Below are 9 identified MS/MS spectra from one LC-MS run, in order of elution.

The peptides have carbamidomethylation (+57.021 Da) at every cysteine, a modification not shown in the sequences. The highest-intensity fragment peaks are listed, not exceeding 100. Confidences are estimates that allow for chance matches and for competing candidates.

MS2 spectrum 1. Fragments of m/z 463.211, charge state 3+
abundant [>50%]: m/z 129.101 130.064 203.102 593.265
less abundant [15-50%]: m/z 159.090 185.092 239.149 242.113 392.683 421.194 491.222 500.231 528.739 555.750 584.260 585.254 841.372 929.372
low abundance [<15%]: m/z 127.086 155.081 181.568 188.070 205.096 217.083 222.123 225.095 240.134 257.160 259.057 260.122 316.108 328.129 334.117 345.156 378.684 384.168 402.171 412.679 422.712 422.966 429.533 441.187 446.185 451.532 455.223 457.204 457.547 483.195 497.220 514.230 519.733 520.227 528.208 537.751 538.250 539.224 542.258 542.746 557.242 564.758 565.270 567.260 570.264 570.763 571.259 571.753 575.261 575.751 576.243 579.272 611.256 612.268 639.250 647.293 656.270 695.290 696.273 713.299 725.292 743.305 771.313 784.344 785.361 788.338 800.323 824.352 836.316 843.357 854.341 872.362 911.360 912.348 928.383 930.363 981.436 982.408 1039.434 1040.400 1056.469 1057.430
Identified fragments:
mz,ion
203.102,y2
260.122,y3
257.160,b2
647.293,b6
784.344,b7
392.683,b7++
841.372,b8
421.194,b8++
514.230,b9++
564.758,b10++
593.265,b11++
185.092,y2-H2O
242.113,y3-H2O
557.242,y11-H2O++
239.149,b2-H2O
240.134,b2-NH3
455.223,b4-H2O
542.258,b5-H2O
384.168,b7-NH3++
824.352,b8-NH3
412.679,b8-NH3++
555.750,b10-H2O++
584.260,b11-H2O++
457.204,precursor-H2O+++
127.086,internal GP-CO
155.081,internal GP
225.095,internal SH
345.156,internal GWT
159.090,immonium W
Match: KQSESSHGWTGPS
Estimated confidence: 99%
Other contenders: -
Modifications: none
Species: Homo sapiens
Order not shown by the fragments: K1-Q2, S3-S6, P12-S13

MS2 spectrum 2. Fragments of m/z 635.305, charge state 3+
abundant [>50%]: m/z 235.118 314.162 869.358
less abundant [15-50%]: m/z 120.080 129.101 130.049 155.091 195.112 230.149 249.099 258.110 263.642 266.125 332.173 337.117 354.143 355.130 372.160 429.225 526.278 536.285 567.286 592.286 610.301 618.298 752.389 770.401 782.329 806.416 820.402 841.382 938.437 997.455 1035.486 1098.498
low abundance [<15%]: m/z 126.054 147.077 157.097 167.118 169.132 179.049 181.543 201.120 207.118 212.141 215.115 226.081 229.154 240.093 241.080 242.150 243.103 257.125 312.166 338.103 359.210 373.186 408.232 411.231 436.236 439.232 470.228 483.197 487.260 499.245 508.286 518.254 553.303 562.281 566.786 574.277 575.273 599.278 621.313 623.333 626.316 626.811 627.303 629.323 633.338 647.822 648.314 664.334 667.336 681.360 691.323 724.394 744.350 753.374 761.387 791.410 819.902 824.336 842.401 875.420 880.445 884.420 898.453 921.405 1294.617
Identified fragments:
mz,ion
179.049,y1
782.329,y6
869.358,y7
997.455,y8
1098.498,y9
599.278,y10++
1294.617,y11
647.822,y11++
691.323,y12++
819.902,y15++
266.125,b2
436.236,b4
610.301,b6
806.416,b8
770.401,b14++
875.420,y16-NH3++
249.099,b2-NH3
592.286,b6-H2O
626.316,b12-H2O++
626.811,b12-NH3++
761.387,b14-H2O++
120.080,immonium F
820.402,y15++ iso1
Match: HQGLSSPVTKSFNRGEC
Estimated confidence: 99%
Other contenders: -
Modifications: only the fixed ones
Order not shown by the fragments: H1-Q2, G3-L4, F12-R14, G15-E16

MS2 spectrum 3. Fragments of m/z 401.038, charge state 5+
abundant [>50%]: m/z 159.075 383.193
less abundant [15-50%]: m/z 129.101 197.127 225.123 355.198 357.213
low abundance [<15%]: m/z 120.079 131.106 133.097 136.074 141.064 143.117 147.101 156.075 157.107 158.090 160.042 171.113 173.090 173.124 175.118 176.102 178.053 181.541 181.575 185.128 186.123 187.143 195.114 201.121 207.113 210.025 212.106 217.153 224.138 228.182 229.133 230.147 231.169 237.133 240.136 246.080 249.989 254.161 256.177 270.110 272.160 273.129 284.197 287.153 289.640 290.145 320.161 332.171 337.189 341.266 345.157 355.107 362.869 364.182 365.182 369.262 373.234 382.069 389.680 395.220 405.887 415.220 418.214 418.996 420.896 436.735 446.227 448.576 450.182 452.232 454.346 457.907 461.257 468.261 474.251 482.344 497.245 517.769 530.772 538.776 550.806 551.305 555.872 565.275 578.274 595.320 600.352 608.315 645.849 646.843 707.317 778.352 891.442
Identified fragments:
mz,ion
175.118,y1
290.145,y2
450.182,y3
578.274,y4
289.640,y4++
707.317,y5
778.352,y6
389.680,y6++
891.442,y7
446.227,y7++
538.776,y9++
595.320,y10++
645.849,y11++
256.177,b2
369.262,b3
482.344,b4
555.872,b10++
157.107,y1-H2O
158.090,y1-NH3
345.157,y5-H2O++
120.079,b2-NH3++
228.182,a2
341.266,a3
Match: RVLITKTLGKIAEKCDR
Estimated confidence: 99%
Other contenders: -
Modifications: only the fixed ones
Species: Homo sapiens
Order not shown by the fragments: R1-V2, T5-K6, G9-K10

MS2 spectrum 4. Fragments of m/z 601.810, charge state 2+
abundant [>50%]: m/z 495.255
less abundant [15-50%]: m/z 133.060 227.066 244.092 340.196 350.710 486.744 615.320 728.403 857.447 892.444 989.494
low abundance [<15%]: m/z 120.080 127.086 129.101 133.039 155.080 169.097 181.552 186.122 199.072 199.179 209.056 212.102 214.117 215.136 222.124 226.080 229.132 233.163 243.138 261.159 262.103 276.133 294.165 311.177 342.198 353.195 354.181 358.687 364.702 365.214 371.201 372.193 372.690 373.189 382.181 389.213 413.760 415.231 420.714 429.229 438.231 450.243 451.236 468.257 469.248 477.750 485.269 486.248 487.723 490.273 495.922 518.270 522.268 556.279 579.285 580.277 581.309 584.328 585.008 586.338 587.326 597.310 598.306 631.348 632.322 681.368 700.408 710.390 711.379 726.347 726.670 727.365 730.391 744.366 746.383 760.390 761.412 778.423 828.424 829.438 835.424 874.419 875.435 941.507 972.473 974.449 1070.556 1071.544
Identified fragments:
mz,ion
133.060,y1
262.103,y2
778.423,y6
835.424,y7
892.444,y8
989.494,y9
495.255,y9++
214.117,b3
311.177,b4
681.368,b8
828.424,b9
941.507,b10
1070.556,b11
244.092,y2-H2O
760.390,y6-H2O
874.419,y8-H2O
875.435,y8-NH3
972.473,y9-NH3
486.248,y9-H2O++
486.744,y9-NH3++
1071.544,y10-NH3
186.122,a3
127.086,internal PG-CO
155.080,internal PG
212.102,internal PGG
233.163,internal FI-CO
261.159,internal FI
276.133,internal QF
340.196,internal PGGK
371.201,internal GGKQ
389.213,internal QFI
615.320,internal PGGKQF
120.080,immonium F
Match: GGVPGGKQFIEN
Estimated confidence: 99%
Other contenders: -
Modifications: none
Species: Homo sapiens
Order not shown by the fragments: G1-V3, K7-Q8

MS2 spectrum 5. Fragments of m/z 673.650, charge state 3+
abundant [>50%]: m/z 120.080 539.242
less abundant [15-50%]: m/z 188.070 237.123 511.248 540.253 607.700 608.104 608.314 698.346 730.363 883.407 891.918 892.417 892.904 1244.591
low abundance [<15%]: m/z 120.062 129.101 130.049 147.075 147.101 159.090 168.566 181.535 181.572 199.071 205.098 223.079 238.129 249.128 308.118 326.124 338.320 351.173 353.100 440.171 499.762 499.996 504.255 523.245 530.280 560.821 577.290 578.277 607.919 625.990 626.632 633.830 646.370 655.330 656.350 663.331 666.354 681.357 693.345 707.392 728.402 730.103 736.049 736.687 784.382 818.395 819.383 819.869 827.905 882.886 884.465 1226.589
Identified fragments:
mz,ion
237.123,y2
326.124,b3
440.171,b5
539.242,b6
577.290,b12++
633.830,b13++
698.346,b14++
891.918,b18++
308.118,b3-H2O
818.395,b17-H2O++
883.407,b18-NH3++
511.248,a6
120.080,immonium F
892.417,b18++ iso1
Match: GMHGGVPGGKQFIENGSEFA
Estimated confidence: 90%
Other contenders: -
Modifications: none
Species: Homo sapiens
Order not shown by the fragments: G1-H3, P7-F12, N15-E18, F19-A20

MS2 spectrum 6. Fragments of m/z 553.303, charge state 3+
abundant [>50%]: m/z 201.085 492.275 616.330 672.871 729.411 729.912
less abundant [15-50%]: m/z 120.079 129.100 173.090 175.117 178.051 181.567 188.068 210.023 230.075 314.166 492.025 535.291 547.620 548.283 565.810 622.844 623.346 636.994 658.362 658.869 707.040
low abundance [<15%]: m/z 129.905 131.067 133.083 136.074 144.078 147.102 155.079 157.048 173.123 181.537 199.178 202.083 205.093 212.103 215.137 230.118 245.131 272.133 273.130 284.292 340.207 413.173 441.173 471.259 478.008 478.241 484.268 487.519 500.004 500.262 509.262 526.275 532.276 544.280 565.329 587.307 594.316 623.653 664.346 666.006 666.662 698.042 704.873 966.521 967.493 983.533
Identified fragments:
mz,ion
175.117,y1
983.533,y9
492.275,y9++
565.810,y10++
616.330,y11++
672.871,y12++
729.411,y13++
201.085,b2
314.166,b3
966.521,y9-NH3
664.346,y12-NH3++
173.090,a2
547.620,precursor-NH3+++
155.079,internal PG
202.083,internal NS
212.103,internal PN
215.137,internal LT
120.079,immonium F
729.912,y13++ iso1
Match: AELLTFPNSSPGLRR
Estimated confidence: 90%
Other contenders: -
Modifications: none
Species: Homo sapiens
Order not shown by the fragments: A1-E2, P7-R14

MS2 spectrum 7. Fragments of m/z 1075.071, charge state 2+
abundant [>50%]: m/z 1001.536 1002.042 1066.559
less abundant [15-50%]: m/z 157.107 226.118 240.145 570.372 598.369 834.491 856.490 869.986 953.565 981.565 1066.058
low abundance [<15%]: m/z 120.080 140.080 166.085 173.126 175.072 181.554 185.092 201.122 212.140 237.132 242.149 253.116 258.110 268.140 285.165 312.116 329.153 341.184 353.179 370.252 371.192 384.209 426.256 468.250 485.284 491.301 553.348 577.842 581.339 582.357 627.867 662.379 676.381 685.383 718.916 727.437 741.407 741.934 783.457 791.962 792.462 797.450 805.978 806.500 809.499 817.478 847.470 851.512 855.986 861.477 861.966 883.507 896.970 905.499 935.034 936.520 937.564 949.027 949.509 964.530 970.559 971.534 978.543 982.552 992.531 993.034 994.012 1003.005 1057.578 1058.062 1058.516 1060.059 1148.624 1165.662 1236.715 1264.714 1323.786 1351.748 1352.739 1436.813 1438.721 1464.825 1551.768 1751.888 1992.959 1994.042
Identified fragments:
mz,ion
166.085,y1
253.116,y2
1551.768,y14
1751.888,y16
285.165,b2
485.284,b4
598.369,b5
851.512,b7
869.986,b15++
905.499,b16++
949.027,b17++
992.531,b18++
268.140,b2-NH3
468.250,b4-NH3
581.339,b5-NH3
834.491,b7-NH3
981.565,b8-NH3
1165.662,b10-NH3
1264.714,b11-NH3
1351.748,b12-NH3
676.381,b12-NH3++
1464.825,b13-NH3
861.477,b15-NH3++
370.252,a3
570.372,a5
1066.058,precursor-H2O++
1066.559,precursor-NH3++
353.179,internal LQE-H2O
371.192,internal LQE
120.080,immonium F
993.034,b18++ iso1
Match: RQLSLPRFPSVSLQEASSF
Estimated confidence: 99%
Other contenders: -
Modifications: none
Species: Homo sapiens
Order not shown by the fragments: R1-Q2, P6-R7, F8-E15

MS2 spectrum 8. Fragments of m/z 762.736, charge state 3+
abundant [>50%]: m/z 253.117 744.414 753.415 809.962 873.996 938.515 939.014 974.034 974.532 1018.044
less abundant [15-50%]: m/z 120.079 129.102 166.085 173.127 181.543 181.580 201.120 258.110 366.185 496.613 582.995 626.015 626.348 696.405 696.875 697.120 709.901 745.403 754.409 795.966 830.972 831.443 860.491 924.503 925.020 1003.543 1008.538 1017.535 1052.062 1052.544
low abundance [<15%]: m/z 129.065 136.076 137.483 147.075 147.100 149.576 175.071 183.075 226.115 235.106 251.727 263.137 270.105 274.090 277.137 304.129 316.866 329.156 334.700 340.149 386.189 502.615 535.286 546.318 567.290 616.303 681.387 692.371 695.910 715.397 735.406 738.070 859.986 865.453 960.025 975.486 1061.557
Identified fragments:
mz,ion
166.085,y1
253.117,y2
340.149,y3
709.901,b12++
753.415,b13++
809.962,b14++
873.996,b15++
938.515,b16++
974.034,b17++
1017.535,b18++
235.106,y2-H2O
277.137,b2-NH3
744.414,b13-H2O++
1008.538,b18-H2O++
1052.062,b19-H2O++
1052.544,b19-NH3++
120.079,immonium F
939.014,b16++ iso1
974.532,b17++ iso1
1018.044,b18++ iso1
Match: HRQLSLPRFPSVSLQEASSF
Estimated confidence: 90%
Other contenders: -
Modifications: none
Species: Homo sapiens
Order not shown by the fragments: H1-V12

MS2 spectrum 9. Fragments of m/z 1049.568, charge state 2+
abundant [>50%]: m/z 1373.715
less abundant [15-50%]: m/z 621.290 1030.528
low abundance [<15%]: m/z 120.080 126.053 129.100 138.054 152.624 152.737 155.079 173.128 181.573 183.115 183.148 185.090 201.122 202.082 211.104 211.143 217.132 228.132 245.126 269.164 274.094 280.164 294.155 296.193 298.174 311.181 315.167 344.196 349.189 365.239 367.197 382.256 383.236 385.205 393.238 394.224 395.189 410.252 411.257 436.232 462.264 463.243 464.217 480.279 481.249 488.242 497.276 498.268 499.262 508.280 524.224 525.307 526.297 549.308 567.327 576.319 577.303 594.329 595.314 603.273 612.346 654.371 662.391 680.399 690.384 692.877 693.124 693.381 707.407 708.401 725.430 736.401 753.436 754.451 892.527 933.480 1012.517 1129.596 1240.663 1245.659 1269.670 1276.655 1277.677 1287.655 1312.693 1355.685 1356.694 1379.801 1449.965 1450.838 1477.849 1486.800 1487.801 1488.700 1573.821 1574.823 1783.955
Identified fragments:
mz,ion
621.290,y6
933.480,y9
1030.528,y10
1129.596,y11
1276.655,y12
1373.715,y13
1486.800,y14
1573.821,y15
1783.955,y17
228.132,b2
315.167,b3
525.307,b5
612.346,b6
725.430,b7
1477.849,b14
603.273,y6-H2O
1012.517,y10-H2O
1355.685,y13-H2O
1356.694,y13-NH3
211.104,b2-NH3
395.189,b4-NH3
508.280,b5-NH3
594.329,b6-H2O
595.314,b6-NH3
707.407,b7-H2O
708.401,b7-NH3
173.128,internal LS-CO
183.148,internal PL-CO
185.090,internal SP
201.122,internal LS
202.082,internal NS
211.143,internal PL
217.132,internal PF-CO
245.126,internal PF
280.164,internal SPL-H2O
298.174,internal SPL
311.181,internal PGR
344.196,internal PFV
385.205,internal SPLS
410.252,internal VPGR
411.257,internal PLSL
498.268,internal PFVPG
654.371,internal PFVPGR
120.080,immonium F
1487.801,y14 iso1
1574.823,y15 iso1
Match: LNSPLSLPFVPGRVPPSSFS
Estimated confidence: 99%
Other contenders: -
Modifications: none
Species: Homo sapiens
Order not shown by the fragments: L1-N2, P4-L5, G12-V14, P15-S20

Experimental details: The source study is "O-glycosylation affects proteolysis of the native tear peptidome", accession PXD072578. The sample derives from Homo sapiens. Sample details: material: tear fluid; extract: endogenous peptides (10 kDa filtrate). The workflow contained no protease digestion step. Mass spectrometer: Orbitrap Eclipse. Fragmentation method: HCD.